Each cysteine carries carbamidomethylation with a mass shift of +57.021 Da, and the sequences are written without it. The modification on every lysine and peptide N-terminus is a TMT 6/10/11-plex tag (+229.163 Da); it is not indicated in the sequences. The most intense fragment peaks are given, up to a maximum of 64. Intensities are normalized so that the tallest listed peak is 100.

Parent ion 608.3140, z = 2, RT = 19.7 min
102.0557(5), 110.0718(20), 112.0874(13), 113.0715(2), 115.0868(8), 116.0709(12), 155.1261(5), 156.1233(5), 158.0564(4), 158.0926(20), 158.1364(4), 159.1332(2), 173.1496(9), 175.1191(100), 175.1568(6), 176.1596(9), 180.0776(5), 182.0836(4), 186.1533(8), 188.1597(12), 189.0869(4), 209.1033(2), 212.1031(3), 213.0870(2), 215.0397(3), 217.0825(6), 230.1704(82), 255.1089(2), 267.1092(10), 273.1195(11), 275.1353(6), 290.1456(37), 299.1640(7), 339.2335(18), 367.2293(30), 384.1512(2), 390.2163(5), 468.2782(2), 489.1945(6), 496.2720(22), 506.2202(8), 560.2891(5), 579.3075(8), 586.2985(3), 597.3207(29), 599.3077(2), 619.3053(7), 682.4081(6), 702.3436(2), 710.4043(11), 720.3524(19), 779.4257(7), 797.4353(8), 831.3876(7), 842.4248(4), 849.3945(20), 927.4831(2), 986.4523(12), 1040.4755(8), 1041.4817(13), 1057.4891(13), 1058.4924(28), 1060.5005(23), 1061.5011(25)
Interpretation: HETLSEDR
Estimated probability: 99%
Molecular formula: C47[13C]4H83N14[15N]O19; Calculated monoisotopic mass: 1214.6094 Da; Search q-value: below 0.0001; Source protein: Mitogen-activated protein kinase 12 (Mapk12, O08911); Position in protein: 122-129; Organism: Mus musculus; Neutral mass: 1214.613 Da
Annotated peaks: 102.0557 = imm E; 110.0718 = imm H; 112.0874 = imm R-NH3; 158.0926 = y1-NH3; 175.1191 = y1; 189.0869 = internal SE-CO; 217.0825 = internal SE; 230.1704 = cleaved tag; 273.1195 = y2-NH3; 290.1456 = y2; 339.2335 = a1; 367.2293 = b1; 390.2163 = b5-H2O²⁺; 468.2782 = a2; 489.1945 = y4-NH3; 496.2720 = b2; 506.2202 = y4; 579.3075 = b3-H2O; 597.3207 = b3; 599.3077 = prec-H2O²⁺; 619.3053 = y5; 682.4081 = a4; 702.3436 = y6-H2O; 710.4043 = b4; 720.3524 = y6; 779.4257 = b5-H2O; 797.4353 = b5; 831.3876 = y7-H2O; 849.3945 = y7

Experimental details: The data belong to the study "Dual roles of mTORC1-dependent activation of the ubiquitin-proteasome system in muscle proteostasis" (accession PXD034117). The analysed material came from Mus musculus. Conditions of this sample: material: skeletal muscle. The digest was prepared with trypsin. MS used: Q Exactive HF.